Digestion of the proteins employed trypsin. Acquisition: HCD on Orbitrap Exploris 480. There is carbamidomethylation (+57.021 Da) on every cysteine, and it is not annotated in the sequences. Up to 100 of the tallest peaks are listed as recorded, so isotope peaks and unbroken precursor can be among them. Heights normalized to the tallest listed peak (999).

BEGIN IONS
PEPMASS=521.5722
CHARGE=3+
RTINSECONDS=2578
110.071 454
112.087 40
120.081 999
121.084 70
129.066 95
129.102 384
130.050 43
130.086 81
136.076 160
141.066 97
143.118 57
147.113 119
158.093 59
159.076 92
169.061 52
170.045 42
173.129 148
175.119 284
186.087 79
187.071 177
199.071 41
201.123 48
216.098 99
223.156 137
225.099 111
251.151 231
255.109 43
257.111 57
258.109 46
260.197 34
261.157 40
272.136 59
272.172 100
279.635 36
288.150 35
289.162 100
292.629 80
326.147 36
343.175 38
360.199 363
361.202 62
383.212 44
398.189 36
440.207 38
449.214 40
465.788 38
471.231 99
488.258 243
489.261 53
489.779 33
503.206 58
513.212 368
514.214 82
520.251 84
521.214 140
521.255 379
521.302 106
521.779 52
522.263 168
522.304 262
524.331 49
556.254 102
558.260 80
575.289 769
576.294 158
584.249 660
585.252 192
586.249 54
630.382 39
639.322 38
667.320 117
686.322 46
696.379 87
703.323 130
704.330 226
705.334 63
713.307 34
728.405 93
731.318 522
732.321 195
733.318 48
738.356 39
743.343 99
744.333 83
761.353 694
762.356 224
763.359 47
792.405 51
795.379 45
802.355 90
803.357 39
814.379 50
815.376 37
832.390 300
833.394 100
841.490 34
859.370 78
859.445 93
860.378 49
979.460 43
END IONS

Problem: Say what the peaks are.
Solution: y1 = 175.119, y2 = 289.162, y3 = 360.199, y4 = 488.258, y5 = 575.289, y5 2+ = 288.150, y6 = 704.330, y7 = 761.353, y8 = 832.390, y9 = 979.460, b2 = 251.151, b3 = 398.189, b4 = 513.212, b4 2+ = 257.111, b5 = 584.249, b5 2+ = 292.629, b6 = 731.318, b7 = 802.355, b8 = 859.370, y1-NH3 = 158.093, y2-NH3 = 272.136, y3-NH3 = 343.175, y4-NH3 = 471.231, y5-NH3 = 558.260, y5-NH3 2+ = 279.635, y6-H2O = 686.322, y7-H2O = 743.343, y7-NH3 = 744.333, y8-H2O = 814.379, b4-CH4SO = 449.214, b5-CH4SO = 520.251, b6-CH4SO = 667.320, b6-H2O = 713.307, b7-CH4SO = 738.356, b8-CH4SO = 795.379, a2 = 223.156, a5 = 556.254, a6 = 703.323, internal AG = 129.066, internal DA-CO = 159.076, internal AN = 186.087, internal DA = 187.071, internal SQ = 216.098, internal AGE = 258.109, immonium H = 110.071, immonium R-NH3 = 112.087, immonium F = 120.081, immonium F isotope = 121.084, y3 isotope = 361.202, y4 isotope = 489.261, b4 isotope = 514.214, y5 isotope = 576.294, b5 isotope = 585.252, y6 isotope = 705.334, b6 isotope = 732.321, b6 2nd isotope = 733.318, y7 isotope = 762.356, y7 2nd isotope = 763.359, b7 isotope = 803.357, y8-H2O isotope = 815.376, y8 isotope = 833.394, b8 isotope = 860.378

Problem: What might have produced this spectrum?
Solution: {"HLM[Oxidation]DAFAGESQANR": "confident, 99%"}

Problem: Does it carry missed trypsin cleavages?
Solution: Zero.